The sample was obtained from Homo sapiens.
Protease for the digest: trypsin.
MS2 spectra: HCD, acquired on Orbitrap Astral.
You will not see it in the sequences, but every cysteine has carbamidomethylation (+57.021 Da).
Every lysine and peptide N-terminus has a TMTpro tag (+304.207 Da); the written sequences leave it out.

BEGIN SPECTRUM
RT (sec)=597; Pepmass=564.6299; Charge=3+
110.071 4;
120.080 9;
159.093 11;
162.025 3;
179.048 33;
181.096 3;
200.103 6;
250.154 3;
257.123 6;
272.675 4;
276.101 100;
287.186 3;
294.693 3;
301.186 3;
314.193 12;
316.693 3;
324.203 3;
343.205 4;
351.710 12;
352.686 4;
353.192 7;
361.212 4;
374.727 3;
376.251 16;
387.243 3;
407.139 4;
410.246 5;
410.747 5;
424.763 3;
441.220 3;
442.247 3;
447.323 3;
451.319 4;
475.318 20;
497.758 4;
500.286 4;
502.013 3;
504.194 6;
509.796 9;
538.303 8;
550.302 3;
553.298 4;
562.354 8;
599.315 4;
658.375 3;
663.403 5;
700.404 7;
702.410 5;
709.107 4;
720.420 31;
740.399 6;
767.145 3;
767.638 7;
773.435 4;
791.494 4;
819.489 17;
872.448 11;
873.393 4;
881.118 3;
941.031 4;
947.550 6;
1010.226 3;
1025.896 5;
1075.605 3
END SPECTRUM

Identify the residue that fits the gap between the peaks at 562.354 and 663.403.
The match is threonine (T): gap 101.049, residue mass 101.048.

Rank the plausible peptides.
AVSTGVQAGIPMPC
Probability: 0.99

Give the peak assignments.
179.048 → y1
200.103 → QA internal
257.123 → QAG internal
276.101 → y2
376.251 → b1
407.139 → y3
447.323 → a2
475.318 → b2
504.194 → y4
562.354 → b3
663.403 → b4
702.410 → b5-H2O
720.420 → b5
791.494 → a6
819.489 → b6
873.393 → y8
947.550 → b7
1075.605 → b9

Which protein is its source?
6-phosphogluconate dehydrogenase, decarboxylating (PGD, P52209), residues 409 to 422.

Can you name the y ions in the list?
y1, y2, y3, y4 and y8.

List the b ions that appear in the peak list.
b1, b2, b3, b4, b5, b6, b7 and b9.